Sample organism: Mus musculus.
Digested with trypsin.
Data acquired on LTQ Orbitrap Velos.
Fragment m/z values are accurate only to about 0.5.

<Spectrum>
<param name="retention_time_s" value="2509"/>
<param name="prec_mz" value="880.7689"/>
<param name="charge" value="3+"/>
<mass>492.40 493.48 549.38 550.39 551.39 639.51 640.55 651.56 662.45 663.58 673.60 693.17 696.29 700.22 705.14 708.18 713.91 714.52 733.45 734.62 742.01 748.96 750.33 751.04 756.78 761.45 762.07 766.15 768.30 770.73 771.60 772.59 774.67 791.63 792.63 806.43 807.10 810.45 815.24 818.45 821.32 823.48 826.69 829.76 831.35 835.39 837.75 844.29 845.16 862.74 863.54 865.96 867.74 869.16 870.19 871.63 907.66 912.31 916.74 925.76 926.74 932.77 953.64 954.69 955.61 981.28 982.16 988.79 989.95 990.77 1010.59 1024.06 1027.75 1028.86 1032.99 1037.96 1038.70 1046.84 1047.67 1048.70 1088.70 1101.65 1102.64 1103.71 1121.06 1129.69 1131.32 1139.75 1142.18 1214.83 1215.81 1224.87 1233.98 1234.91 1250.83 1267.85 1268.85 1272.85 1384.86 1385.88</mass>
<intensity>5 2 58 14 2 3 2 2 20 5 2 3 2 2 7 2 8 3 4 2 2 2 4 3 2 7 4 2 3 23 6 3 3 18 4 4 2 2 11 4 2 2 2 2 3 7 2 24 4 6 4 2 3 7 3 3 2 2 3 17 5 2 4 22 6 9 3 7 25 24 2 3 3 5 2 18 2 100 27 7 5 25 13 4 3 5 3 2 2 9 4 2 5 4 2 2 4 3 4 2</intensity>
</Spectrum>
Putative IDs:
  EIHSC(+57.02)KVVEGTWIFYELPNYR - 99%
Chemical formula: C122H178N30O34S
Cleavages seen: 8 of 20
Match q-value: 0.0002
Neutral mass: 2639.285 Da
Order not fixed by the main ion series: E1-V8, E9-G10, T11-W12, P18-R21
Marked peaks: y4 549.38, y5 662.45, y6 791.63, y7 954.69, y8 1101.65, y9 1214.83, b8 953.64, b10 1139.75, b12(2+) 713.91, b13(2+) 770.73, b14(2+) 844.29, b15(2+) 925.76, b16(2+) 989.95, b17(2+) 1046.84, b16-H2O(2+) 981.28, y4 13C 550.39, y5 13C 663.58, y6 13C 792.63, y7 13C 955.61, y8 13C 1102.64, y9 13C 1215.81